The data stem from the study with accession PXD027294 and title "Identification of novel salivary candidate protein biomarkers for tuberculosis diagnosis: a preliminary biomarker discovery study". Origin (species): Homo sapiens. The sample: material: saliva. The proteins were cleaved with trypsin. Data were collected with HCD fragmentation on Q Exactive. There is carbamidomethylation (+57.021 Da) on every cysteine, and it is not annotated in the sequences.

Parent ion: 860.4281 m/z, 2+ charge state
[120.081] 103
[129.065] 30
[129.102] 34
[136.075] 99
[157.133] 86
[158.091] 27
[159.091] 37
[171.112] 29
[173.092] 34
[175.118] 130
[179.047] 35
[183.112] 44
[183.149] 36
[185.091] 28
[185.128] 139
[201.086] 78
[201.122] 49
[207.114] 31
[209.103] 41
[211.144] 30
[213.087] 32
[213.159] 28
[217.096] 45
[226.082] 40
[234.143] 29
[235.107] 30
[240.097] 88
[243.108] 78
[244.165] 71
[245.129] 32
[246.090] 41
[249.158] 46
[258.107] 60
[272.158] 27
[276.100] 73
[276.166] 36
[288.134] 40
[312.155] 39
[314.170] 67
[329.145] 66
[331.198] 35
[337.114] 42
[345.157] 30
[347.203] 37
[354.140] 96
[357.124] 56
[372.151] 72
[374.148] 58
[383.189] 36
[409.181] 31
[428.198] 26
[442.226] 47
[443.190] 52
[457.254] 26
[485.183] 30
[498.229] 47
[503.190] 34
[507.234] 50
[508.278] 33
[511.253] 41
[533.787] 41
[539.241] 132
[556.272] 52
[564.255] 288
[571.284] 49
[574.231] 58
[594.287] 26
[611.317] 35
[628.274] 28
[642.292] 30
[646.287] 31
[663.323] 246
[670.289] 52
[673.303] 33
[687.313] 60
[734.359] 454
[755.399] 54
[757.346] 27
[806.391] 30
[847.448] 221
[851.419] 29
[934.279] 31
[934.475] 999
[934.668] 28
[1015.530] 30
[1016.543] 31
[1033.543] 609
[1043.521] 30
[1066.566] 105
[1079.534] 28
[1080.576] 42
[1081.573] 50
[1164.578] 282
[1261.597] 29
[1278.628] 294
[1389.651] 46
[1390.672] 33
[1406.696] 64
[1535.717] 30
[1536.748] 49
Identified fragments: a2 (157.133), y1-17 (158.091), AV internal (171.112), AT internal (173.092), y1 (175.118), SI-18 internal (183.112), b2 (185.128), AE internal (201.086), SI internal (201.122), EQ-18 internal (240.097), QN internal (243.108), NM internal (246.090), EQ internal (258.107), SIA internal (272.158), y2 (276.166), b3 (314.170), AEQ internal (329.145), NMV internal (345.157), y3 (347.203), EQN-18 internal (354.140), EQN internal (372.151), QNM internal (374.148), b4 (442.226), AEQN internal (443.190), EQNM internal (503.190), y4 (507.234), b5-17 (539.241), b5 (556.272), y5 (564.255), y6 (663.323), b6-17 (670.289), b6 (687.313), y7 (734.359), y8 (847.448), p-18(2+) (851.419), y9 (934.475), y10-18 (1015.530), y10-18 M+1 (1016.543), y10 (1033.543), y11 (1164.578), y12-17 (1261.597), y12 (1278.628), y13-17 (1389.651), y13 (1406.696), y14 (1535.717)
Potential peptides:
* IAEQNMVSIAVGCATR (confident)
PTMs: only the fixed ones | Error: -1.6 ppm | Matched intensity: 71% | Bond coverage: 14 of 15 | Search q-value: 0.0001 | Neutral mass: 1718.842 Da | Residues whose order the peaks leave open: I1-A2